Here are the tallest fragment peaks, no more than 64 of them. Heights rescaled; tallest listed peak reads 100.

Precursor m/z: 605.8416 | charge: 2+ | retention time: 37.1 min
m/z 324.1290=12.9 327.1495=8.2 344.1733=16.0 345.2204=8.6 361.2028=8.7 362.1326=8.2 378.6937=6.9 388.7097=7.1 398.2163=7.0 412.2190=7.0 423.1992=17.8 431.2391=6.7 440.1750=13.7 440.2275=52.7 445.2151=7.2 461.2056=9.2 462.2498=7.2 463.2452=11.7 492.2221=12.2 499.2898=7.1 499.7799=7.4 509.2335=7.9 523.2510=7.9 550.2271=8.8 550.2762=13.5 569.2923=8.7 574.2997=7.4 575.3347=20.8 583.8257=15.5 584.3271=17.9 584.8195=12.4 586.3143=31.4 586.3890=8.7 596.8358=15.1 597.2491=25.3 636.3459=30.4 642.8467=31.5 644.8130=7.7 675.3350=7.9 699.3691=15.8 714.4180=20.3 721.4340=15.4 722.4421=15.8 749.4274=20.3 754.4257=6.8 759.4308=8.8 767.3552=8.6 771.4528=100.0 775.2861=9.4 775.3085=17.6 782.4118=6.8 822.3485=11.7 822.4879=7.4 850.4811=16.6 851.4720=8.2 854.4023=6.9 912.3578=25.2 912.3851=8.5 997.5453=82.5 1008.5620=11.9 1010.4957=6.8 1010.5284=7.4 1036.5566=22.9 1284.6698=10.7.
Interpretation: GRPEPVITWR, almost certain
Calculated monoisotopic mass: 1209.6618 Da; Cleavages seen: 6 of 9; Protein: Limbic system-associated membrane protein (LSAMP, Q13449); Organism: Homo sapiens; Termini: one end was not made by the enzyme
Marked peaks:
ion	m/z
y6	771.45
y8	997.55
b4	440.23
b6	636.35
b9	1036.56
y4	575.33
b7	749.43
b4-NH3	423.20
b8	850.48
y2-NH3	344.17
a7	721.43
prec-H2O²⁺	596.84
a9	1008.56
y2	361.20
a8	822.49
y3-NH3	445.22
y3	462.25
y6-NH3	754.43

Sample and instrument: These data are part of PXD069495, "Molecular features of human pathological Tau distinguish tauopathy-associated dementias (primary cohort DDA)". Origin (species): Homo sapiens. Sample details: material: cerebral cortex; clinical group: chronic traumatic encephalopathy; extract: sarkosyl-insoluble fraction. The proteins underwent trypsin digestion. MS used: timsTOF Pro.